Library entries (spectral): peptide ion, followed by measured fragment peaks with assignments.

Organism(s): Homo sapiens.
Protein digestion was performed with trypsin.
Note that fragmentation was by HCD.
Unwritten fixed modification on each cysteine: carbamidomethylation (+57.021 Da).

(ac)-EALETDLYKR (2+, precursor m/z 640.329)
111.541,93
111.548,82
120.081,70
127.671,51
129.103,366
130.087,87
136.076,148 "imm. Y"
144.066,119 "a1"
147.113,104
157.134,343 "int. AL-CO"
160.699,46
172.061,664 "b1"
175.119,382 "y1"
182.561,67
185.129,123 "int. AL"
228.561,59
243.098,999 "b2"
243.135,79 "int. LE"
243.883,56
262.142,72
288.147,67
298.689,67
328.184,120 "a3"
377.153,123
429.112,87
446.141,69
446.199,274
466.277,114 "y3"
579.362,398 "y4"
745.787,91
795.441,315 "y6"
808.915,80
893.913,80
924.487,458 "y7"
Probability: 0.99